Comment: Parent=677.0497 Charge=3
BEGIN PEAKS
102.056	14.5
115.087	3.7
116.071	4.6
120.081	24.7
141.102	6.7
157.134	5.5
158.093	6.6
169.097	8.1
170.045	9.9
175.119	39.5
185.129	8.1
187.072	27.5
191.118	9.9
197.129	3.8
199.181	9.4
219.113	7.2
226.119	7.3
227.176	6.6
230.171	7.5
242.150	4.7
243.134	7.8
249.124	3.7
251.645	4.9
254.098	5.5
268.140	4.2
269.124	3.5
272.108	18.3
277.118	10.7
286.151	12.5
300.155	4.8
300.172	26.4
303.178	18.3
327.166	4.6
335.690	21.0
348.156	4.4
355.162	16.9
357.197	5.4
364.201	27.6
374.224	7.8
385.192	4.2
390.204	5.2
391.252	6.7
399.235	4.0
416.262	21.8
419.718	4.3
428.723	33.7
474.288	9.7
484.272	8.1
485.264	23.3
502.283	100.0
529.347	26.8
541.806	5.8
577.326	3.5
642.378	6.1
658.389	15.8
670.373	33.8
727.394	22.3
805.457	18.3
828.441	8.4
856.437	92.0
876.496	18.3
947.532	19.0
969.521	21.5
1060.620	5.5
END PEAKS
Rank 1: (+229.16)-GSQPAGELLAAFELIQR, 99%
Mods: a TMT 6/10/11-plex tag on the N-terminus
Calculated mass: 2028.1207 Da
Bond coverage: 14 of 16
Measured neutral mass: 2028.127 Da
Stretches of unproven order: G1-S2, P4-A5
Annotation:
BEGIN PEAKS
102.056	14.5 imm(E)
115.087	3.7 ?
116.071	4.6 ?
120.081	24.7 imm(F)
141.102	6.7 internal PA-28
157.134	5.5 internal LA-28
158.093	6.6 y1-17
169.097	8.1 internal PA
170.045	9.9 ?
175.119	39.5 y1
185.129	8.1 internal LA
187.072	27.5 internal GE
191.118	9.9 internal AF-28
197.129	3.8 ?
199.181	9.4 internal LL-28
219.113	7.2 internal AF
226.119	7.3 internal QP
227.176	6.6 internal LL
230.171	7.5 whole tag
242.150	4.7 internal IQ
243.134	7.8 internal EL
249.124	3.7 internal FE-28
251.645	4.9 ?
254.098	5.5 ?
268.140	4.2 ?
269.124	3.5 ?
272.108	18.3 ?
277.118	10.7 internal FE
286.151	12.5 y2-17
300.155	4.8 internal GEL
300.172	26.4 ?
303.178	18.3 y2
327.166	4.6 ?
335.690	21.0 ?
348.156	4.4 internal AFE
355.162	16.9 internal PAGE
357.197	5.4 ?
364.201	27.6 ?
374.224	7.8 b2
385.192	4.2 ?
390.204	5.2 internal FEL
391.252	6.7 ?
399.235	4.0 y3-17
416.262	21.8 y3
419.718	4.3 ?
428.723	33.7 ?
474.288	9.7 a3
484.272	8.1 b3-18
485.264	23.3 ?
502.283	100.0 b3
529.347	26.8 y4
541.806	5.8 ?
577.326	3.5 ?
642.378	6.1 a5
658.389	15.8 y5
670.373	33.8 b5
727.394	22.3 b6
805.457	18.3 y6
828.441	8.4 a7
856.437	92.0 b7
876.496	18.3 y7
947.532	19.0 y8
969.521	21.5 b8
1060.620	5.5 y9
END PEAKS

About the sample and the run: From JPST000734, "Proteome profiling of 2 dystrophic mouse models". Material from Mus musculus was analysed. Recorded for this sample: strain: C57BL/6 background; material: tibialis anterior muscle; health: mixed: healthy and Duchenne muscular dystrophy models; time: 16 weeks of age; multiplexed genotypes: wild type, mdx, mdx52 (3 mice each); fraction: IEF fraction 50. Digest: trypsin. The fragmentation method was HCD, and the measurements were made on Q Exactive.